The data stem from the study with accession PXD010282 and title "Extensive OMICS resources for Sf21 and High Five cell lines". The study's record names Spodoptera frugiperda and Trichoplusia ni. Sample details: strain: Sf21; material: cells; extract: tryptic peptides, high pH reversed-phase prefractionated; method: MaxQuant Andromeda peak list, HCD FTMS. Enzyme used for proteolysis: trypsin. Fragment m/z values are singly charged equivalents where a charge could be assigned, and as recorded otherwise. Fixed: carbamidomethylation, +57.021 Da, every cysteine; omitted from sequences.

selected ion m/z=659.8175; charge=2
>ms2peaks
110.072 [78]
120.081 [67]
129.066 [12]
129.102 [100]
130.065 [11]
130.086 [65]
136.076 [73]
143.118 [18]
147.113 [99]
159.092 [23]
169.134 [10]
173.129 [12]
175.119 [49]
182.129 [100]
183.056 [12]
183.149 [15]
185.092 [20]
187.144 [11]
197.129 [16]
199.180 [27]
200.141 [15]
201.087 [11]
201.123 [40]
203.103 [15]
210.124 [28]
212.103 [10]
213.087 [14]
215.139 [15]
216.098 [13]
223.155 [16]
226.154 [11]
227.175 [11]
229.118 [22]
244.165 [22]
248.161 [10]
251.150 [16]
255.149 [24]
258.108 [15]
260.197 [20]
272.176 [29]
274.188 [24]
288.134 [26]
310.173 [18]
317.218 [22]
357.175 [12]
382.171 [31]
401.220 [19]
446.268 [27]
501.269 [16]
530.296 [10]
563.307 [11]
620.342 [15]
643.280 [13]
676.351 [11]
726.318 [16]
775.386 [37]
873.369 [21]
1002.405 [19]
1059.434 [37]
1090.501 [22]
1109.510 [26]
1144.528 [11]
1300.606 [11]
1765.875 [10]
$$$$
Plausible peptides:
#1 QVGD(-h2o)NFTEEGLK, very low
Precursor neutral mass: 1317.620 Da
Identified fragments: 147.113: y1; 260.197: y2; 317.218: y3; 676.351: y6; 382.171: b4; 643.280: b6; 873.369: b8; 1002.405: b9; 1059.434: b10; 129.102: y1-H2O; 130.086: y1-NH3; 210.124: b2-H2O; 726.318: b7-H2O; 200.141: a2; 120.081: imm(F)